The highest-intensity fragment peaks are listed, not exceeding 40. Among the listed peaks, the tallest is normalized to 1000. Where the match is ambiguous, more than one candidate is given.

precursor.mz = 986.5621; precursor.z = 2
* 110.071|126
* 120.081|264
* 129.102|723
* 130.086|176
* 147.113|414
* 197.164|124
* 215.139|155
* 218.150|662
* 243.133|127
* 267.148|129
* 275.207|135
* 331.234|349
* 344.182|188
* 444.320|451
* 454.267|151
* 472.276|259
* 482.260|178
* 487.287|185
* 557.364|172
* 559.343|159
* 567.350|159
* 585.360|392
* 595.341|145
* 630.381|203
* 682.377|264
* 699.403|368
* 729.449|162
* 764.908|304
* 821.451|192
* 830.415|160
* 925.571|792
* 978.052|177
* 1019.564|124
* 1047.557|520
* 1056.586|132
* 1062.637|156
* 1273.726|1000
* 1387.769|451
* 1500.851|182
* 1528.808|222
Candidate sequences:
#1 KTLEINPNHPVVADLLAK [firm]
PTMs: none
Calculated monoisotopic mass: 1971.1153 Da
Precursor error: -2.9 ppm
Residues the ladder does not order: K1-E4, P7-N8, P10-V11
Peak labels:
* 110.071|126 "imm H"
* 120.081|264 "unassigned"
* 129.102|723 "y_1-H2O"
* 130.086|176 "y_1-NH3"
* 147.113|414 "y_1"
* 197.164|124 "unassigned"
* 215.139|155 "internal-TL"
* 218.150|662 "y_2"
* 243.133|127 "internal-LE"
* 267.148|129 "unassigned"
* 275.207|135 "unassigned"
* 331.234|349 "y_3"
* 344.182|188 "internal-TLE"
* 444.320|451 "y_4"
* 454.267|151 "b_4-H2O"
* 472.276|259 "b_4"
* 482.260|178 "internal-PVVAD"
* 487.287|185 "unassigned"
* 557.364|172 "a_5"
* 559.343|159 "y_5"
* 567.350|159 "b_5-H2O"
* 585.360|392 "b_5"
* 595.341|145 "internal-PVVADL"
* 630.381|203 "y_6"
* 682.377|264 "b_6-NH3"
* 699.403|368 "b_6"
* 729.449|162 "y_7"
* 764.908|304 "b_14++"
* 821.451|192 "b_15++"
* 830.415|160 "unassigned"
* 925.571|792 "y_9"
* 978.052|177 "parent-NH3++"
* 1019.564|124 "a_9"
* 1047.557|520 "b_9"
* 1056.586|132 "unassigned"
* 1062.637|156 "y_10"
* 1273.726|1000 "y_12"
* 1387.769|451 "y_13"
* 1500.851|182 "y_14"
* 1528.808|222 "b_14"

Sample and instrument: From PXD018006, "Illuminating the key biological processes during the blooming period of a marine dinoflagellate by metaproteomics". The sample analysed here came from Prorocentrum donghaiense. The sample: material: cells (field phytoplankton); setting: coastal sea, dinoflagellate bloom area; extract: tryptic peptides, high-pH reversed-phase fraction. The enzyme used for digestion was trypsin. The instrument in this experiment was Q Exactive HF; ions were fragmented by HCD.